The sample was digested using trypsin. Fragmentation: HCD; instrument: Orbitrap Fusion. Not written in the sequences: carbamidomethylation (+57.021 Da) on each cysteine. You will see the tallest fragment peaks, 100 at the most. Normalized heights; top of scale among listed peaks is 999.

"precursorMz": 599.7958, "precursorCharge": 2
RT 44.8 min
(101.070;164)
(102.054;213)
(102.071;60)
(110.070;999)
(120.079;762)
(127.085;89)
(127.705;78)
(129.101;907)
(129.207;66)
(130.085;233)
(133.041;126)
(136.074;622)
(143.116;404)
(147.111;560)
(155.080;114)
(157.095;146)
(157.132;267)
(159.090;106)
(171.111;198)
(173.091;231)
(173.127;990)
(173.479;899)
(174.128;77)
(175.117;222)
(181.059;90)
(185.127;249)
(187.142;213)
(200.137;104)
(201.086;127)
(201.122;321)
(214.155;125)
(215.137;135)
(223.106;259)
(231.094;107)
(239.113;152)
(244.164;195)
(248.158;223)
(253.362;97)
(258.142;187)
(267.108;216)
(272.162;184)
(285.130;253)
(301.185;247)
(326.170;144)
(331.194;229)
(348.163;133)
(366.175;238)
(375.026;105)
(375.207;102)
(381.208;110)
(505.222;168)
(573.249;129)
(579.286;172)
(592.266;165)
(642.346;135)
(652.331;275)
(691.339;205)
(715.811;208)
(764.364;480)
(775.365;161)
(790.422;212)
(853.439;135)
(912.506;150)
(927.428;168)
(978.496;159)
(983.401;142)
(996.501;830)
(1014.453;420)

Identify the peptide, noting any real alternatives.
LASYGQFQER
How sure: secure
Alternatives: none

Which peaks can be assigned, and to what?
| m/z | ion |
|---|---|
| 101.070 | Q immonium |
| 102.054 | E immonium |
| 120.079 | F immonium |
| 136.074 | Y immonium |
| 157.132 | a2 |
| 175.117 | y1 |
| 185.127 | b2 |
| 244.164 | a3 |
| 272.162 | b3 |
| 579.286 | y4 |
| 764.364 | y6 |
| 927.428 | y7 |
| 1014.453 | y8 |

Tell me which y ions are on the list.
y1, y4, y6, y7 and y8.

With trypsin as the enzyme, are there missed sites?
Zero missed sites.

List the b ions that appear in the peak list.
b2 and b3.

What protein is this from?
Utrophin-like isoform X1 (ROHU_035838, A0A498LAJ2), residues 2124 to 2133 (not unique: other genes encoding it, 2).